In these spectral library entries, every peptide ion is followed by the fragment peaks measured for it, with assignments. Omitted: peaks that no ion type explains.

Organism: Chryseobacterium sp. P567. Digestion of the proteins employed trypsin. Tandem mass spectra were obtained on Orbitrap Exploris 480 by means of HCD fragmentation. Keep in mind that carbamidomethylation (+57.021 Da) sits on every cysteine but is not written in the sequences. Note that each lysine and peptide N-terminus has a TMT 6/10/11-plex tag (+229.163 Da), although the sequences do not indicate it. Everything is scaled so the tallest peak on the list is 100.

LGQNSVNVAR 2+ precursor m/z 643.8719
158.09; I=9 y1-NH3
175.12; I=63 y1
214.12; I=7 internal-VN
229.13; I=12 y2-NH3
230.17; I=100 tag ion
315.26; I=20 a1
343.25; I=23 b1
400.28; I=12 b2
528.33; I=15 b3
634.87; I=7 precursor-H2O^2
711.40; I=9 b5-H2O
729.41; I=33 b5
759.41; I=10 y7
800.49; I=7 a6
828.47; I=25 b6
942.52; I=46 b7
944.49; I=64 y9
1041.59; I=15 b8
Conf.: near certain, 99%